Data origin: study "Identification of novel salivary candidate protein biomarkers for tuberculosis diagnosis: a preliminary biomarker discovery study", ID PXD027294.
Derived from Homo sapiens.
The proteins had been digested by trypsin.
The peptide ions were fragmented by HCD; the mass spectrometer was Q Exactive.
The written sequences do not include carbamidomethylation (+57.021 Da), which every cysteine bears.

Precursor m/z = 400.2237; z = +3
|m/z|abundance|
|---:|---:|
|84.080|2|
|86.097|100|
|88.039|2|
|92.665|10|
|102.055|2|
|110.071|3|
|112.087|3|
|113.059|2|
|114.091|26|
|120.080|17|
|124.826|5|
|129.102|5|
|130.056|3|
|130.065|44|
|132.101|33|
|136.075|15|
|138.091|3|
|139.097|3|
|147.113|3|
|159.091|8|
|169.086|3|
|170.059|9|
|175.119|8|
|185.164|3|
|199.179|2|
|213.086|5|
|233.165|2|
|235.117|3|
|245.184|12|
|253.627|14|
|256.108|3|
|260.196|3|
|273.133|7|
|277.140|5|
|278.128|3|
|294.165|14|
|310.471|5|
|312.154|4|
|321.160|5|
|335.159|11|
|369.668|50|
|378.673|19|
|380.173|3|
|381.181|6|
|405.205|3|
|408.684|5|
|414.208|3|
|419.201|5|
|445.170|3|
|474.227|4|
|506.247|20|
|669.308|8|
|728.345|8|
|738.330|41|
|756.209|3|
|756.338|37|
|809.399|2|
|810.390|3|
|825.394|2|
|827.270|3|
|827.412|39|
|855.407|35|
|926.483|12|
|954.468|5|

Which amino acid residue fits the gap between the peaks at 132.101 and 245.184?
A gap of 113.083 fits leucine or isoleucine (L/I), residue mass 113.084.

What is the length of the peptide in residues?
Residues: 10.

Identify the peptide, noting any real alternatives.
RHPDYSVVLL (99%)

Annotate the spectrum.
{"L/I immonium": 86.097, "b6-H2O^2+": 369.668, "b6-H2O": 738.330, "a7": 827.412, "b6": 756.338, "b7": 855.407, "y1": 132.101, "y1-H2O": 114.091, "b4": 506.247, "b6^2+": 378.673, "Y immonium": 136.075, "b4^2+": 253.627, "b2": 294.165, "y2": 245.184, "a8": 926.483, "b5^2+": 335.159, "a6": 728.345, "b5": 669.308, "b7-H2O^2+": 419.201, "internal-PD": 213.086, "b8": 954.468, "b2-NH3": 277.140, "R-NH3 immonium": 112.087, "internal-HP": 235.117, "H immonium": 110.071, "D immonium": 88.039}

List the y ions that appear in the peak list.
y1 and y2.

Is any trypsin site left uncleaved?
Missed sites: 1, after R1.